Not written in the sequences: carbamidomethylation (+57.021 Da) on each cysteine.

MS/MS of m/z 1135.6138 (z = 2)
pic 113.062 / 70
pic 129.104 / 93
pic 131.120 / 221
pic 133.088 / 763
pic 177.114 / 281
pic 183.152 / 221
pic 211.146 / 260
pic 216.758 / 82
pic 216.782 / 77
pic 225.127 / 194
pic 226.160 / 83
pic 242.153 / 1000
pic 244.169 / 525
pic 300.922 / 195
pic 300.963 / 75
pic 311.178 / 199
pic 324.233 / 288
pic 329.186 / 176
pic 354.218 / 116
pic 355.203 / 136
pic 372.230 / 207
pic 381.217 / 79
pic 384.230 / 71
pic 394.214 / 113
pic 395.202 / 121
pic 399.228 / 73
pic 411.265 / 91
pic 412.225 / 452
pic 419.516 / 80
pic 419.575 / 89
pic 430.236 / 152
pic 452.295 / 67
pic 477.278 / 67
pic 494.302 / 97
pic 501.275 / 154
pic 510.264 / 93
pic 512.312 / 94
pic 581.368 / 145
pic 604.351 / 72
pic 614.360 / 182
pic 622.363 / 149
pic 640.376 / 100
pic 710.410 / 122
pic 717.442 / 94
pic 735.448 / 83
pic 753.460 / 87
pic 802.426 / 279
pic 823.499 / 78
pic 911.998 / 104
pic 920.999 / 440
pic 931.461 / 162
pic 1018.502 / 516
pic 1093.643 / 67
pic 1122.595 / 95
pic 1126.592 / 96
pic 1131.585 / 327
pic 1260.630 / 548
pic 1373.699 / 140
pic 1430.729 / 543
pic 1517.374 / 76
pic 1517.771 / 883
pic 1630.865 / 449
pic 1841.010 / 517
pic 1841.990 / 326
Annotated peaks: 129.104: y1-H2O | 183.152: internal PI-CO | 211.146: internal PI | 225.127: b2-NH3 | 226.160: y2-H2O | 242.153: b2 | 244.169: y2 | 311.178: b3-H2O | 324.233: internal PIL | 329.186: b3 | 354.218: y3-H2O | 355.203: y3-NH3 | 372.230: y3 | 399.228: internal STPI | 411.265: internal PILS | 412.225: b4-H2O | 430.236: b4 | 501.275: y4 | 510.264: b5-NH3 | 614.360: y5 | 622.363: b6-H2O | 640.376: b6 | 735.448: b7-H2O | 753.460: b7 | 802.426: y7 | 911.998: y17-H2O^2 | 920.999: y17^2 | 931.461: y8 | 1018.502: y9 | 1131.585: y10 | 1260.630: y11 | 1373.699: y12 | 1430.729: y13 | 1517.771: y14 | 1630.865: y15 | 1841.010: y17
Sequence: LQSTPILSGIELSEGMLEQPK, confident, 99%
Modifications: none; Monoisotopic mass: 2269.1875 Da; Precursor mass error: +11.2 ppm; Intensity explained: 72%; Bonds covered: 16 of 20; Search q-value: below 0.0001; Measured neutral mass: 2269.213 Da; Residues the ladder does not order: L1-Q2, P5-I6, G15-M16, P20-K21

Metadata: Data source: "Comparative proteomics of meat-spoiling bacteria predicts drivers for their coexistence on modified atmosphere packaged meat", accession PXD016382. The sample: material: bacterial cells; medium: meat simulation medium; time: exponential growth phase. enzyme=trypsin. The measurements used Q Exactive HF-X as the mass spectrometer and HCD for fragmentation.